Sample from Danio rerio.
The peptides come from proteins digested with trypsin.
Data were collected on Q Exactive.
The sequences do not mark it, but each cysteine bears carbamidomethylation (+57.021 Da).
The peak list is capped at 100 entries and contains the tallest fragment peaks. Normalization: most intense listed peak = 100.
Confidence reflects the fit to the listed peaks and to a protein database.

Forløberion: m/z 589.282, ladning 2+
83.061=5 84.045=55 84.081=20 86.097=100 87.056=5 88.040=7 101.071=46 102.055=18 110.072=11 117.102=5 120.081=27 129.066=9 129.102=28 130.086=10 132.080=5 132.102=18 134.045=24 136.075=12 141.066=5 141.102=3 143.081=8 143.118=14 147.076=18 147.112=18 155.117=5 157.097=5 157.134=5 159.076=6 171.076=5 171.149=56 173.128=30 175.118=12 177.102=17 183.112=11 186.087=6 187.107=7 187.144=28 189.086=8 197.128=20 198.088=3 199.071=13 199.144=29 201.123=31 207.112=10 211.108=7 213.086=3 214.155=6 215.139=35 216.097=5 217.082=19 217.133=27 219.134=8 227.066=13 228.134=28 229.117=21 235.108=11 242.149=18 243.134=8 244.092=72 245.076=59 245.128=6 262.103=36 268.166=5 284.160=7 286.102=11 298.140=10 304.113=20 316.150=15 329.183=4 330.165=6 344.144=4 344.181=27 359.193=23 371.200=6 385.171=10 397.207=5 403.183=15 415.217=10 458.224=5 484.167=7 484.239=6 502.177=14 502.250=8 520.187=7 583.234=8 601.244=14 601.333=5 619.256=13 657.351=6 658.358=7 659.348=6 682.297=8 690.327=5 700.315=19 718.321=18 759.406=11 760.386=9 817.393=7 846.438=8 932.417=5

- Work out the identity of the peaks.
  134.045 [y_1+ +D], 262.103 [y_2+ +Q], 199.144 [b_2+ +VV], 415.217 [b_4+ +SE], 502.250 [b_5+ +S], 718.321 [b_7+ +SE], 817.393 [b_8+ +V], 244.092 [y_2-H2O+], 245.076 [y_2-NH3+], 344.144 [y_3-NH3+], 268.166 [b_3-H2O+], 397.207 [b_4-H2O+], 484.239 [b_5-H2O+], 700.315 [b_7-H2O+], 171.149 [a_2+], 690.327 [a_7+], 286.102 [internal SES-H2O], 298.140 [internal VSE-H2O], 304.113 [internal SES], 316.150 [internal VSE], 403.183 [internal VSES], 84.045 [Imm-E-H2O], 88.040 [Imm-D], 101.071 [Imm-Q], 102.055 [Imm-E]

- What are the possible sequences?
  VVSESSEVVQD (prob. 99%)

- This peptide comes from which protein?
  Keratin, type II cytoskeletal 8 (krt8, Q6NWF6), residues 510 to 520.

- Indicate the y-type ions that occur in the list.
  y1 and y2.

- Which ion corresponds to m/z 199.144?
  The peak at m/z 199.144 is the ion b_2+, which here means the first 2 residues (VV), charge 1+.